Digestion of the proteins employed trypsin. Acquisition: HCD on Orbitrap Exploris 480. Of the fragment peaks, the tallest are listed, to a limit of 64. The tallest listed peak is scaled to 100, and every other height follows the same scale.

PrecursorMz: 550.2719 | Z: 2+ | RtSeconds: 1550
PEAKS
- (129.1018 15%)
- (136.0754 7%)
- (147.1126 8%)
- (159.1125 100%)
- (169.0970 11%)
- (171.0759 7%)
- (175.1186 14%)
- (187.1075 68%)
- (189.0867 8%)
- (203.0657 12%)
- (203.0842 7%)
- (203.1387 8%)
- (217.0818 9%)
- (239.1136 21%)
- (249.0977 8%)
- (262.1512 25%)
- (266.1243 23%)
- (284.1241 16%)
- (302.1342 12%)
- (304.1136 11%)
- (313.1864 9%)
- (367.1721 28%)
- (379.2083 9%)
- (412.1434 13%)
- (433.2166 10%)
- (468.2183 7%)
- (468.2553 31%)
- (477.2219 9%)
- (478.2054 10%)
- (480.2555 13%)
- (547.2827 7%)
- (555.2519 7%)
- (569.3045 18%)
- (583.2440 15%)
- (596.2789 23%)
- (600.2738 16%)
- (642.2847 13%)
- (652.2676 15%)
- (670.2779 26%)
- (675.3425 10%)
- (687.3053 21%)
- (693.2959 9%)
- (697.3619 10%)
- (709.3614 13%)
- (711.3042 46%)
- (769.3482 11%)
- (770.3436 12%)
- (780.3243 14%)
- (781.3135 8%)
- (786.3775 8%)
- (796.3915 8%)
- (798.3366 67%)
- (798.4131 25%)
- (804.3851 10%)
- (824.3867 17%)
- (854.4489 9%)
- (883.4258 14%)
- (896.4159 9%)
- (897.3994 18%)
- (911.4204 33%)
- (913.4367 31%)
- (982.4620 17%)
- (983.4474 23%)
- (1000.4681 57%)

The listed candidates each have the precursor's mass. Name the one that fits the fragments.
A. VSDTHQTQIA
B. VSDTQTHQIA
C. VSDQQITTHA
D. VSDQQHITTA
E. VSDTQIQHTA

B, peptide VSDTQTHQIA. Number of matched b and y ions: 9 for A, 11 for B, 5 for C, 5 for D and 7 for E.

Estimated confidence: very strong
Matched peaks:
- 159.11: a2
- 169.10: b2-H2O
- 187.11: b2
- 203.14: y2
- 284.12: b3-H2O
- 302.13: b3
- 304.11: int SDT
- 313.19: y3-H2O
- 367.17: int QTH
- 379.21: int HQI
- 468.22: int TQTH
- 468.26: y4
- 480.26: int THQI
- 569.30: y5
- 697.36: y6
- 769.35: b7
- 798.41: y7
- 896.42: y8-NH3
- 897.40: b8
- 913.44: y8
- 982.46: y9-H2O
- 983.45: y9-NH3
- 1000.47: y9